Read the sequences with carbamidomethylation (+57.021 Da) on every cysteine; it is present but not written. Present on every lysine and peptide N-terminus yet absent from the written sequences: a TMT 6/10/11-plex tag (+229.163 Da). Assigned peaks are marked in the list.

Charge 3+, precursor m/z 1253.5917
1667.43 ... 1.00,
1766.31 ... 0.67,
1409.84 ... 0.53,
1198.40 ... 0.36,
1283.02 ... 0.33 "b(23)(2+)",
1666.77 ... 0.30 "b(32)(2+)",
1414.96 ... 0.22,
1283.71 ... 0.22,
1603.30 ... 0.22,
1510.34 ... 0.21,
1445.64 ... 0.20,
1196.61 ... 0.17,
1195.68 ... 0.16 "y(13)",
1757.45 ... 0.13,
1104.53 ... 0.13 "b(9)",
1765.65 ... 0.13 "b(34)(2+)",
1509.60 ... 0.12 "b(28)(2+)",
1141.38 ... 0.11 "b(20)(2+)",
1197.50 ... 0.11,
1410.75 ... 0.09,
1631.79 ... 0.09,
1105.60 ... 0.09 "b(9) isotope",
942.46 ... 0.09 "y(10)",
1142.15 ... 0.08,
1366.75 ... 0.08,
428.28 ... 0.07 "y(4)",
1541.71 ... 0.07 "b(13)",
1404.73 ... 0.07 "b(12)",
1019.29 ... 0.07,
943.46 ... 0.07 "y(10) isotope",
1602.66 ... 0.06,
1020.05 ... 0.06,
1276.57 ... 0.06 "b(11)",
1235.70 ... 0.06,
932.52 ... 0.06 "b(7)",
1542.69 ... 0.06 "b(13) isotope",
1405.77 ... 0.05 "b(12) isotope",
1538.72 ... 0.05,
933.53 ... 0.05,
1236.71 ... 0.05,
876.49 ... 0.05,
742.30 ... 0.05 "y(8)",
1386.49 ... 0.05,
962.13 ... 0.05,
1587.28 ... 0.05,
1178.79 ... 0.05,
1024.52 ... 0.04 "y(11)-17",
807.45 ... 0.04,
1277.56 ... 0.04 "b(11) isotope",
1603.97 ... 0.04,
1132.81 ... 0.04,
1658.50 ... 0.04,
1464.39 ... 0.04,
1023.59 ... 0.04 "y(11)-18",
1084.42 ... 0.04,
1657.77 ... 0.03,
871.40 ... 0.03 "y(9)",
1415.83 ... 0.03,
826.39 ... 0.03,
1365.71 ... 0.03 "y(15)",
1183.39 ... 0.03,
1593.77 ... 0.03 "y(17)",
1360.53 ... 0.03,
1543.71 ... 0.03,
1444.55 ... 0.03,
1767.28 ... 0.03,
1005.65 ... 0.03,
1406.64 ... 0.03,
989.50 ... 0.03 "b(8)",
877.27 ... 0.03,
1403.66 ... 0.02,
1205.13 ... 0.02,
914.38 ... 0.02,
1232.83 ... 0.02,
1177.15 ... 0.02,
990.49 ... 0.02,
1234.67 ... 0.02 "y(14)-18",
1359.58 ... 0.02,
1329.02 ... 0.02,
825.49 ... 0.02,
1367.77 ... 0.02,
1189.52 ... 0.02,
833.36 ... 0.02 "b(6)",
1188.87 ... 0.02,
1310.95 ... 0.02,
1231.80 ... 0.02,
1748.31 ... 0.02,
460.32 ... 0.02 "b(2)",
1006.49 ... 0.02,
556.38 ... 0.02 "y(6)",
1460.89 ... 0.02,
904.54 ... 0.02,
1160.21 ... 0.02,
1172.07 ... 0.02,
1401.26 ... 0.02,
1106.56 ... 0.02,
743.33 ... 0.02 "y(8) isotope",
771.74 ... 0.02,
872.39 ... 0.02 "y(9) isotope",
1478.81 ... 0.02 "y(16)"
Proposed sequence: DDQGSTVGN(deam)GDQHPLGLDEDLLGPGVAEGEGAPTPN (fairly high)
Modified residues: deamidation on N9
Elemental formula: C154[13C]4H245N42[15N]O63
Monoisotopic mass: 3757.7394 Da
Intensity explained: 28%
Bonds covered: 18 of 35
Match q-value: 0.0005
Species: Homo sapiens
Order not fixed by the main ion series: D1-D2, Q3-T6, G10-D11, P14-E19, L22-G23, P24-V26, G29-E30, G31-A32, P33-T34, P35-N36

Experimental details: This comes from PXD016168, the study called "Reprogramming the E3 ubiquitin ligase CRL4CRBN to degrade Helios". Sample organism: Homo sapiens. Conditions of this sample: run type: fraction series; strain: Jurkat; material: cells; health: T-cell acute lymphoblastic leukemia cell line; time: 4 hours; tmt channels: vehicle (DMSO) x3, ALV1 1 µM, ALV2 1 µM; fraction: 23. Peptides were generated by digestion with trypsin. How were the spectra acquired? On Orbitrap Fusion Lumos, using CID. Fragments were measured at unit resolution, so match them within 0.5 m/z.